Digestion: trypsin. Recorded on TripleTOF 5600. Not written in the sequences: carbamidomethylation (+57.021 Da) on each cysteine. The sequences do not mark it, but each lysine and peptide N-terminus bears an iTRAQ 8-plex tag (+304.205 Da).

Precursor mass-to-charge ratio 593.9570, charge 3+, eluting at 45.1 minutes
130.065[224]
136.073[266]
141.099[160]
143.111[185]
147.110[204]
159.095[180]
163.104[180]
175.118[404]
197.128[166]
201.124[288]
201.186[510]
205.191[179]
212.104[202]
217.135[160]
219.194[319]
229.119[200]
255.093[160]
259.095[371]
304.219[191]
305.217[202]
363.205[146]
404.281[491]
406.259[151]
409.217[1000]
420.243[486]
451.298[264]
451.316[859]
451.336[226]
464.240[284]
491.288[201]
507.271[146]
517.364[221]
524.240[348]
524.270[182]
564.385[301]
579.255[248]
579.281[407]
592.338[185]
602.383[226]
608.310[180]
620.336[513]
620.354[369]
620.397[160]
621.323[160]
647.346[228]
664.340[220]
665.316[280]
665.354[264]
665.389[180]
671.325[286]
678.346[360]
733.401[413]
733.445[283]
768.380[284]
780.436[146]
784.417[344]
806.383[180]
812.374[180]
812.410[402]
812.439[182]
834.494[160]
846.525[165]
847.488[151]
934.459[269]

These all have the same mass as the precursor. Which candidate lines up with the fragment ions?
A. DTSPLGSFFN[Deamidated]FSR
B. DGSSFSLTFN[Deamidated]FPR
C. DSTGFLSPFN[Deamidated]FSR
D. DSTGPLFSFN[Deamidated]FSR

Choice C, DSTGFLSPFN[Deamidated]FSR.

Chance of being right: 98%
Fragment assignments: 175.118 y1 | 409.217 y3 | 420.243 b1 | 507.271 b2 | 524.240 y4 | 608.310 b3 | 671.325 y5 | 768.380 y6 | 784.417 a5 | 812.410 b5